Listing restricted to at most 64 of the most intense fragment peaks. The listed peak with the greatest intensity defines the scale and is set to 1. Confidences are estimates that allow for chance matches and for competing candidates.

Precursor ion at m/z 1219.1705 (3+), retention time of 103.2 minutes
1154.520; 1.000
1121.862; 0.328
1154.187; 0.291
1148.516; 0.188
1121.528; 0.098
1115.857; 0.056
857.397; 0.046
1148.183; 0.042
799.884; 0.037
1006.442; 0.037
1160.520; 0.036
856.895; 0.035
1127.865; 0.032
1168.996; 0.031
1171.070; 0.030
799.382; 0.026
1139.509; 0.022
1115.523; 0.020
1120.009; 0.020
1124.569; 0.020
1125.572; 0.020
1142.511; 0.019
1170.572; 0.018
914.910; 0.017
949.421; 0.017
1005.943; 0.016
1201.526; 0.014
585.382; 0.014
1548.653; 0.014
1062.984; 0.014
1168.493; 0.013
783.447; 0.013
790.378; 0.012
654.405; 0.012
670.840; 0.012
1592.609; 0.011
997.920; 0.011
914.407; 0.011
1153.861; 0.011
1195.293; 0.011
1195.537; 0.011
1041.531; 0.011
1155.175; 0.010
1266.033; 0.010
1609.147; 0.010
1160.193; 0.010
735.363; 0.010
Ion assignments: {"799.382": "y10++", "856.895": "y11++ +D", "914.407": "y12++ +D", "1168.493": "y16++", "585.382": "b3 +(tmt)-IIE", "1139.509": "b7", "790.378": "y10-H2O++", "1005.943": "y14-H3PO4++", "654.405": "b4-H3PO4", "783.447": "b5-H3PO4", "1041.531": "b7-H3PO4", "799.884": "y10++ isotope", "857.397": "y11++ isotope", "914.910": "y12++ isotope", "1006.442": "y14-H3PO4++ isotope", "1168.996": "y16++ isotope"}
Possible peptides:
1) (tmt)-IIES(ph)EEET(ph)NINS(ph)DDEEEEEEYQRK(tmt) [85%]
Theoretical neutral mass: 3654.4830 Da
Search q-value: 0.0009
Source protein: Histone chaperone domain-containing protein (PF3D7_1140200, Q8IHW3)
Residues: 114-137
Neutral mass: 3654.490 Da
Stretches of unproven order: I1-E3, S4-E7, N9-S12, E15-K24

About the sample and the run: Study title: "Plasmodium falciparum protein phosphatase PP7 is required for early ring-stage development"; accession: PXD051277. In terms of species, the sample is from Plasmodium falciparum 3D7. Sample details: strain: 3D7 DiCre PP7-HA:loxP; material: schizonts (saponin-lysed parasite pellet); medium: RPMI 1640 with Albumax II in human erythrocytes; extract: SMOAC phosphopeptide enrichment, basic reversed-phase fractionation; tmt channels: vehicle (DMSO) vs rapamycin-induced PP7 disruption, 5 each; fraction: fraction 4. Digestion enzyme: trypsin. The spectra come from Orbitrap Eclipse, and fragmentation was by CID.